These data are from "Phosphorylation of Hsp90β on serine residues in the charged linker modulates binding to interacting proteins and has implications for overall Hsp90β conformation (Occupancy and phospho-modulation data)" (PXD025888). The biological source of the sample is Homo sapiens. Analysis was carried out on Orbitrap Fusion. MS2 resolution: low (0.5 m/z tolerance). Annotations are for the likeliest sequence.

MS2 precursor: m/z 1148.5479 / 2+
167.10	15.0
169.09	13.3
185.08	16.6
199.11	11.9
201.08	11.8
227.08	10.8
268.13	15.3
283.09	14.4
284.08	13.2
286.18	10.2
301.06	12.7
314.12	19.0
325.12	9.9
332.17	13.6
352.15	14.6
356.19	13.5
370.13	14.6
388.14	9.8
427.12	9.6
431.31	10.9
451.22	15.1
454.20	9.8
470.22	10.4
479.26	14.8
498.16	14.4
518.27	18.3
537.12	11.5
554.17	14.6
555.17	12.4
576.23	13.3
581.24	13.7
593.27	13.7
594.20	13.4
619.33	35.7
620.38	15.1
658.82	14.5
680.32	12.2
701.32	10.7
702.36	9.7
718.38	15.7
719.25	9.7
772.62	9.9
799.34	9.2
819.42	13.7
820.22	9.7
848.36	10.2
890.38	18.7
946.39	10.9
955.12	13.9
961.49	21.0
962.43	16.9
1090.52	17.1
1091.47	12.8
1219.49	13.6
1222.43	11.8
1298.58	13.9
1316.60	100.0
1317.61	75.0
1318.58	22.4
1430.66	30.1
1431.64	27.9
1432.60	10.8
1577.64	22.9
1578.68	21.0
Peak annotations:
268.13  y2 +LK[+8.0142]
431.31  y3 +Y
518.27  y4 +S
619.33  y5 +T
718.38  y6 +V
819.42  y7 +T
890.38  y8 +A
961.49  y9 +A
1090.52  y10 +E
1219.49  y11 +E
1316.60  y12 +P
658.82  y12++
1430.66  y13 +N
1577.64  y14 +F
955.12  y17++ +PSF
301.06  b3 +EGN
388.14  b4 +S
719.25  b7 +PSF
1298.58  y12-H2O
169.09  b2-H2O
283.09  b3-H2O
370.13  b4-H2O
554.17  b6-H2O
848.36  b8-H2O
701.32  y6-NH3 or b7-H2O
620.38  y5 isotope
1091.47  y10 isotope
1317.61  y12 isotope
1431.64  y13 isotope
Interpretation: EGNSPSFFNPEEAATVTSYLK[+8.0142], high
Explained intensity: 57%; Bond coverage: 15 of 20; Taxon: Homo sapiens; Order not shown by the fragments: E1-N3, P5-F7, L20-K21